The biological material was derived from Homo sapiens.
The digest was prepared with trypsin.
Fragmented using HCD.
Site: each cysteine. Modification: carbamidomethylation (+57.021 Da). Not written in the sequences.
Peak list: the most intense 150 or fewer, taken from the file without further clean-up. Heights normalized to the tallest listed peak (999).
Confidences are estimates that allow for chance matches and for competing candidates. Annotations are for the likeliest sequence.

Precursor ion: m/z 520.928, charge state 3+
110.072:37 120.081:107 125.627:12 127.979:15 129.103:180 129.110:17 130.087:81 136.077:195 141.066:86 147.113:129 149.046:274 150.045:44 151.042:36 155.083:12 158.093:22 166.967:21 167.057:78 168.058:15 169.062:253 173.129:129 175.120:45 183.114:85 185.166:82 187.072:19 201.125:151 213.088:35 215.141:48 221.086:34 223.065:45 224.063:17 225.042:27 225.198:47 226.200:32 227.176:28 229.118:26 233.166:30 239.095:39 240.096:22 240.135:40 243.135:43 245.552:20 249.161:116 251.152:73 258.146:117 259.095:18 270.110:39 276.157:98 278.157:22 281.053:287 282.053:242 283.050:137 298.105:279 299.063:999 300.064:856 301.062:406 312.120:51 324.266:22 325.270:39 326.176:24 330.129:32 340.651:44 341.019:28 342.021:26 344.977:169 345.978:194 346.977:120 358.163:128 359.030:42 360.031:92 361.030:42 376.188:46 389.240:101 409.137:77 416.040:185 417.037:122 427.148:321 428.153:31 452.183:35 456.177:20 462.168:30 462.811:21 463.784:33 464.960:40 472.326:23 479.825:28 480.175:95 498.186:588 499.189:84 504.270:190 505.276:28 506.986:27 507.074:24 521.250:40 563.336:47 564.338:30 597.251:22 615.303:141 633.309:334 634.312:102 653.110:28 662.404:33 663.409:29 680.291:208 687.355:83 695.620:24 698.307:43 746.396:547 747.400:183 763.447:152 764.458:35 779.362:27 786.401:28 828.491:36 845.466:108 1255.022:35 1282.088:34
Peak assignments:
y1: 147.11
y2: 276.16
y3: 389.24
y4: 504.27
y5: 633.31
y6: 746.40
y7: 845.47
b2: 187.07
y1-H2O: 129.10
y1-NH3: 130.09
y2-H2O: 258.15
y5-H2O: 615.30
b2-H2O: 169.06
b3-H2O: 298.11
b4-H2O: 427.15
b5-H2O: 498.19
b6-H2O: 597.25
b7-H2O: 698.31
int EEA-H2O: 312.12
int EEA: 330.13
int LED: 358.16
b4-H2O isotope: 428.15
b5-H2O isotope: 499.19
y4 isotope: 505.28
y5 isotope: 634.31
y6 isotope: 747.40
Top hit: [+42.0106]-SGEEAVTVLEDLEK
Certainty: 0.99
Lower-ranked matches: none close
Mods: acetylation on the N-terminus
Calculated monoisotopic mass: 1559.7566 Da
Share of listed intensity explained: 35%
Precursor neutral mass: 1559.762 Da
Residues the ladder does not order: S1-G2, E3-T7